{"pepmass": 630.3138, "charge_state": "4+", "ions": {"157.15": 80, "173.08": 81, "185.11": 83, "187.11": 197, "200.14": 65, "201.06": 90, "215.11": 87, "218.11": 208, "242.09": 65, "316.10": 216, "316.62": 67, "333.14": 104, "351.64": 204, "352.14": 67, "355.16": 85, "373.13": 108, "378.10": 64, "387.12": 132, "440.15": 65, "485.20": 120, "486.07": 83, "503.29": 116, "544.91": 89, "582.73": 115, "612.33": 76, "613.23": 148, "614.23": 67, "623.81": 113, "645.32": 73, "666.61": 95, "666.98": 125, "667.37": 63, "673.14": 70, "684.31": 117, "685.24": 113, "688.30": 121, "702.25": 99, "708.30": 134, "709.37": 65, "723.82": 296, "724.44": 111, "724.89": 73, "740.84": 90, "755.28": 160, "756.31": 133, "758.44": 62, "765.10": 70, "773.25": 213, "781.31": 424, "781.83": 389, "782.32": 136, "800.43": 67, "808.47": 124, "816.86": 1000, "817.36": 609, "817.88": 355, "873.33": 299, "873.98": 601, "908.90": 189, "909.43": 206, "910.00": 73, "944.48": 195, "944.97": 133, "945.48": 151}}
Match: QCASLQAAIADAEQRGEMALKDAK
Match confidence: very strong, 99%
Close rivals: none
Precursor mass error: -2.2 ppm | Matched intensity: 41% | Bonds covered: 10 of 23 | From protein: Keratin, type II cytoskeletal 6C (KRT6C, P48668) | Residues: 401-424 | Protein's organism: Homo sapiens | Measured neutral mass: 2517.226 Da
Explained peaks: y15^2 = 816.86 | y14^2 = 781.31 | y16^2 = 873.33 | y3-NH3 or b6^2 = 316.10 | b8 = 773.25 | y2 = 218.11 | y17^2 = 909.43 | b8-H2O = 755.28 | b6-H2O = 613.23 | y18^2 = 944.97 | y12^2 = 688.30 | b5-H2O = 485.20 | b7-H2O = 684.31 | b5 = 503.29 | b4-NH3 = 373.13 | y3 = 333.14 | b7 = 702.25 | y2-NH3 = 201.06 | b2-NH3 = 215.11 | y6 = 645.32 | y2-H2O = 200.14 | y7-H2O = 758.44

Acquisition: Species sampled: Homo sapiens. Pilot clinical proteomics study testing whether proteins measured in residual ThinPrep cervical cytology samples (notably MCM3 and EVPL) can discriminate women with no lesion (NILM), ASC-US and low-grade lesion or worse (≥LSIL). These runs are the label-free DDA shotgun analyses of individual patient ThinPrep samples, measured in monthly batches on two Orbitrap instruments; targeted PRM was used for quantification. Sample details: material: cervical cytology cells (ThinPrep liquid-based sample); method: Orbitrap Fusion Lumos, DDA. Protease: trypsin. Fragments were measured at unit resolution, so match them within 0.5 m/z.